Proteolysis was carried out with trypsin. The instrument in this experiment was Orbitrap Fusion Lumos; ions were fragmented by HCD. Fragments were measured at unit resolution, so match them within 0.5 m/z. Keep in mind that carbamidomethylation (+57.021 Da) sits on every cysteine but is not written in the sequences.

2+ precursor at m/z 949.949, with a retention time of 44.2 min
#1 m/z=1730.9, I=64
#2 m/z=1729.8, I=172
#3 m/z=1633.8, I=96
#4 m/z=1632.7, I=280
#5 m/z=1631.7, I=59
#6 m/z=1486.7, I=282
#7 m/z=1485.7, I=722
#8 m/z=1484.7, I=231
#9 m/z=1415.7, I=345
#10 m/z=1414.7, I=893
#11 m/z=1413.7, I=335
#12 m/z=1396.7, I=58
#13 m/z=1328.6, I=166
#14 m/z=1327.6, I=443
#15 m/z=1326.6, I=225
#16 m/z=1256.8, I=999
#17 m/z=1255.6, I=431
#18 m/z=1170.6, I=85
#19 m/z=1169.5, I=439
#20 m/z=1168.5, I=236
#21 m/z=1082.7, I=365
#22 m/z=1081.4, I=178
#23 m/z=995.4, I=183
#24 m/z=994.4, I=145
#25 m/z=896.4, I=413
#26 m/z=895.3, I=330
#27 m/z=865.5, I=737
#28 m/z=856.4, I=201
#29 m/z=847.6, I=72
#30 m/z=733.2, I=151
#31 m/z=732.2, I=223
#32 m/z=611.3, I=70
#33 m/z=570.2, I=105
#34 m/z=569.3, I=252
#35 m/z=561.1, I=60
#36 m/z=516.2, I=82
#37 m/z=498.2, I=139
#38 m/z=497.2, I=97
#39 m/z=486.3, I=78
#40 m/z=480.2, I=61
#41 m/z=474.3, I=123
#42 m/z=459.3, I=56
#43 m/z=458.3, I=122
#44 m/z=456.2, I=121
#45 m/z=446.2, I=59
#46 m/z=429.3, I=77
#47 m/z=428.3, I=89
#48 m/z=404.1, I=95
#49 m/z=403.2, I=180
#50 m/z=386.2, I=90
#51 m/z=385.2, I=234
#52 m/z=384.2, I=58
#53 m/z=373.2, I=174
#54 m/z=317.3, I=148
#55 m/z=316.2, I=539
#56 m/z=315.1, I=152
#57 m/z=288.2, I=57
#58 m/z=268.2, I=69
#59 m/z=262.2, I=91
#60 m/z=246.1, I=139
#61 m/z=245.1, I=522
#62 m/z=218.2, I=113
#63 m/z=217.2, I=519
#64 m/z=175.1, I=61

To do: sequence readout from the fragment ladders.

The 2+ precursor ion, m/z 949.949, has neutral mass 1897.883 Da.

y ladder, starting at 19.018 for water plus a proton, read from the C-terminus:
y1 175.1: +156.1 = R
y2 262.2: +87.1 = S
y? 569.3: +307.1 = maybe C(+57.02) + F, or C(+57.02) + M(+15.99); order not shown
y? 732.2: +162.9 = Y
y? 895.3: +163.1 = Y
y? 994.4: +99.1 = V
y? 1081.4: +87.0 = S
y? 1168.5: +87.1 = S
y? 1255.6: +87.1 = S
y? 1326.6: +71.0 = A
y? 1413.7: +87.1 = S
y? 1484.7: +71.0 = A
y? 1631.7: +147.0 = F
Last y ion to MH+: 267.2 = a gap, left open

b series, N-terminal residue first, counted from a proton (1.007):
b? 268.2: +267.2 = a gap, left open
b? 486.3: +218.1 = maybe A + F, or A + M(+15.99), or M + S; order not shown

Partial sequence: [267.2]FASASSSVYY[307.1]SR.

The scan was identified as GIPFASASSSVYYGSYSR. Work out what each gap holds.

Gap 267.2 -> GIP (267.158)
Gap 307.1 -> GSY (307.117)
Total: 1897.885 Da calculated, 1897.883 Da from the precursor.

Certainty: 99%
Identified fragments: 175.1 = y1, 262.2 = y2, 569.3 = y5, 732.2 = y6, 895.3 = y7, 994.4 = y8, 1081.4 = y9, 1168.5 = y10, 1255.6 = y11, 1326.6 = y12, 1413.7 = y13, 1484.7 = y14, 1631.7 = y15, 268.2 = b3, 486.3 = b5, 245.1 = y2-NH3, 1396.7 = y13-NH3, 458.3 = a5, 570.2 = y5 iso1